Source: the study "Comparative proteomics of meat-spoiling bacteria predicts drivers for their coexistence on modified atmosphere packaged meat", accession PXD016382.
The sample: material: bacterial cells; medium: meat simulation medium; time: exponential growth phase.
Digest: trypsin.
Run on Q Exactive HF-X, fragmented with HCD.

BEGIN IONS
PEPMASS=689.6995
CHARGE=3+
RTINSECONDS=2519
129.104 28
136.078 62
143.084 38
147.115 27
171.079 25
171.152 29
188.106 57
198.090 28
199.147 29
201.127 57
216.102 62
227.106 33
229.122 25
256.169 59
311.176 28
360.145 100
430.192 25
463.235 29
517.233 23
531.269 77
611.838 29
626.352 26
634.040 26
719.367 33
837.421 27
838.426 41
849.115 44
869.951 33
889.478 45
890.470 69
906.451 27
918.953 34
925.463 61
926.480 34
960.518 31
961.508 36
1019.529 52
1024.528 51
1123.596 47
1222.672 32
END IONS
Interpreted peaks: 626.35 is y6 | 838.43 is y8 +PD | 925.46 is y9 +S | 463.24 is y9++ | 1024.53 is y10 +V | 1123.60 is y11 +V | 1222.67 is y12 +V | 611.84 is y12++ | 869.95 is y17++ | 216.10 is b2 +NT | 198.09 is b2-H2O | 311.18 is b3-H2O | 188.11 is a2
Peptide call: NTIDTSNVVVVSPDHGGVTR 90%
Monoisotopic mass: 2066.0392 Da; Precursor mass error: +18.1 ppm; Backbone bonds with an ion: 8 of 19; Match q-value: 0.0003; Taxon: Brochothrix thermosphacta; Stretches of unproven order: N1-T2, D4-V8, P13-D14, H15-R20